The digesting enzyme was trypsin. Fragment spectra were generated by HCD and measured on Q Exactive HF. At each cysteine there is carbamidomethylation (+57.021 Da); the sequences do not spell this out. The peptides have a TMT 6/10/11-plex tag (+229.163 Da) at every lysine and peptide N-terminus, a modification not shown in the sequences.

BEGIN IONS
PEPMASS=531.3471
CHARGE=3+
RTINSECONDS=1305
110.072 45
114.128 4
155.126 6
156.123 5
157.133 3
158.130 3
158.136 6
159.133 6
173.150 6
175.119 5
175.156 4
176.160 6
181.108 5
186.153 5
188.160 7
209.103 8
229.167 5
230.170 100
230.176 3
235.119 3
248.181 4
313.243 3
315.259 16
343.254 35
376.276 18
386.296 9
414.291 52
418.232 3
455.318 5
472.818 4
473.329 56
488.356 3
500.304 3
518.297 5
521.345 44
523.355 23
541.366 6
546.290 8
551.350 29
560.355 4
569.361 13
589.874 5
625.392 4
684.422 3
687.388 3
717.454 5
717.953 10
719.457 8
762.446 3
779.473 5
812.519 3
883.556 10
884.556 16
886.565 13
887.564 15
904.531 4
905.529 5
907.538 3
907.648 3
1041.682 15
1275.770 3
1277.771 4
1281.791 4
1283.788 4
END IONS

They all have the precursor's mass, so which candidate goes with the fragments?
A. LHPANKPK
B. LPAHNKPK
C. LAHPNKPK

C
The b and y ion matches total 7 for A, 7 for B and 12 for C.

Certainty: very strong
Matched peaks: 110.07 imm(H) | 181.11 internal-AH-CO | 209.10 internal-AH | 230.17 tag ion | 235.12 internal-HP | 315.26 a(1) | 343.25 b(1) | 376.28 y(1) | 386.30 a(2) | 414.29 b(2) | 455.32 y(2)-H2O | 472.82 y(4)++ | 473.33 y(2) | 521.35 y(5)++ | 523.36 a(3) | 551.35 b(3) | 560.36 b(6)++ | 569.36 internal-PNK | 589.87 y(6)++ | 625.39 y(7)++ | 762.45 b(5) | 1041.68 y(5)